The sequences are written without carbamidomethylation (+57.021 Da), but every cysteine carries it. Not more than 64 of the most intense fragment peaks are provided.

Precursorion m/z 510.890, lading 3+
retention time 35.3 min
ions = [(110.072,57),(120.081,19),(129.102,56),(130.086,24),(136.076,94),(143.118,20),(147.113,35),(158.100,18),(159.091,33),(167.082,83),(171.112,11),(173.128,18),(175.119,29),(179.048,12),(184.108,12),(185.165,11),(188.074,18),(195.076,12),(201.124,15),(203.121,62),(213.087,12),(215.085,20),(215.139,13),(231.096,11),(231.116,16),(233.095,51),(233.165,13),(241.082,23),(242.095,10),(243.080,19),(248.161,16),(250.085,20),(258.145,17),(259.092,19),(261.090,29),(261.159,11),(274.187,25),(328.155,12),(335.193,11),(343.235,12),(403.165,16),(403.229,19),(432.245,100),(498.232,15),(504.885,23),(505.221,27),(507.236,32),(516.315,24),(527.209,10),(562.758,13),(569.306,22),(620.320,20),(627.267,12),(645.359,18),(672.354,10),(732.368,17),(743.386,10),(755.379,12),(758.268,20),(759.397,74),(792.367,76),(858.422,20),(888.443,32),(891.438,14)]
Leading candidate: QMEEEEWHPSTK
Est. probability: 0.99
Modifications: none; Theoretical neutral mass: 1529.6457 Da; Bonds covered: 7 of 11; Protein's organism: Giardia intestinalis; Observed mass: 1529.648 Da; Order not shown by the fragments: Q1-E4
Annotated peaks: 110.07: immonium H, 129.10: y1-H2O, 130.09: y1-NH3, 147.11: y1, 159.09: y3-H2O++, 242.10: b2-H2O, 243.08: b2-NH3, 248.16: y2, 335.19: y3, 432.25: y4, 498.23: y8-H2O++, 504.89: prec-H2O+++, 505.22: prec-NH3+++, 507.24: y8++, 562.76: y9-H2O++, 569.31: y5, 627.27: y10-H2O++, 755.38: y6, 758.27: b6-H2O

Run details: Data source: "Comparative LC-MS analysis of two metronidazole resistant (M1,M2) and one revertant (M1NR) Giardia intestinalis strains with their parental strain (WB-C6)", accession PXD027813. Species: Giardia lamblia ATCC 50803. Digest: trypsin. The instrument in this experiment was Q Exactive Plus; ions were fragmented by HCD.